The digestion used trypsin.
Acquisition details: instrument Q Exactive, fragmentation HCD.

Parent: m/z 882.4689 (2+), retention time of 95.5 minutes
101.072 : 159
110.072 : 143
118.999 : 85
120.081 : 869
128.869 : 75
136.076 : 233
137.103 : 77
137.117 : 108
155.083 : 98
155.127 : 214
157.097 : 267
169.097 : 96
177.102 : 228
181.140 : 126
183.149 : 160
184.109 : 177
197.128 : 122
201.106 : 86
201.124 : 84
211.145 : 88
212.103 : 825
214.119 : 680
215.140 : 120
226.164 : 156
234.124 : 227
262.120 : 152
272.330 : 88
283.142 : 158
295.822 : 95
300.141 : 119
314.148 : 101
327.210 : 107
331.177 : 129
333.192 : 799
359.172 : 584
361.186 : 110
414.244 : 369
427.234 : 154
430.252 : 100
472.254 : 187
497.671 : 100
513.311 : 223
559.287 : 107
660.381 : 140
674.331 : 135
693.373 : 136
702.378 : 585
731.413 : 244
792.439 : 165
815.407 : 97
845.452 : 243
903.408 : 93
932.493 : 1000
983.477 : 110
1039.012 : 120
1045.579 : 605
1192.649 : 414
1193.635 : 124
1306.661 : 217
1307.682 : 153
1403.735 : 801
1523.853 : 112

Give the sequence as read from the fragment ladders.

Charge 2+ and m/z 882.4689 put the neutral mass of the precursor at 1762.923 Da.

Reading from the C-terminal end, the y series starts at water plus a proton (19.018):
y1 155.127: +136.109 = K(+8.01)
y2 226.164: +71.037 = A
y3 327.210: +101.046 = T
y4 414.244: +87.034 = S
y5 513.311: +99.067 = V
y6 660.381: +147.070 = F
y7 731.413: +71.032 = A
y8 845.452: +114.039 = N
y9 932.493: +87.041 = S
y10 1045.579: +113.086 = L/I
y11 1192.649: +147.070 = F
y13 1403.735: +211.086 = a gap consistent with N + P
From the last y ion to the intact peptide (MH+): 360.20 = a gap that this step does not resolve

With a proton (1.007) as the starting point, the b ladder from the N-terminus reads:
b? 157.097: +156.090 = a gap consistent with R, or G + V
b? 214.119: +57.022 = G
b? 361.186: +147.067 = F

Together the steps give [gap 156.090]GF[gap 211.086]FLSNAFVSTAK[Label:13C(6)15N(2)], with each open stretch written as its mass. L = Leu or Ile.

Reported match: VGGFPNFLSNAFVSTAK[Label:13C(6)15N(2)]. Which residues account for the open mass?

Gap 156.090 -> VG (156.090)
Gap 211.086 -> PN (211.096)
Calculated mass 1762.913 Da; observed 1762.923 Da.

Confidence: 0.99
Fragment ions: 120.081: F immonium | 137.117: y1-H2O | 155.127: y1 | 157.097: b2 | 184.109: int. PN-CO | 201.124: int. LS | 212.103: int. PN | 214.119: b3 | 226.164: y2 | 234.124: int. NF-CO | 262.120: int. NF | 327.210: y3 | 333.192: a4 | 359.172: int. FPN | 361.186: b4 | 414.244: y4 | 472.254: int. PNFL | 513.311: y5 | 559.287: int. PNFLS | 660.381: y6 | 693.373: y13-H2O²⁺ | 702.378: y13²⁺ | 731.413: y7 | 815.407: b8-NH3 | 845.452: y8 | 932.493: y9 | 1045.579: y10 | 1192.649: y11 | 1403.735: y13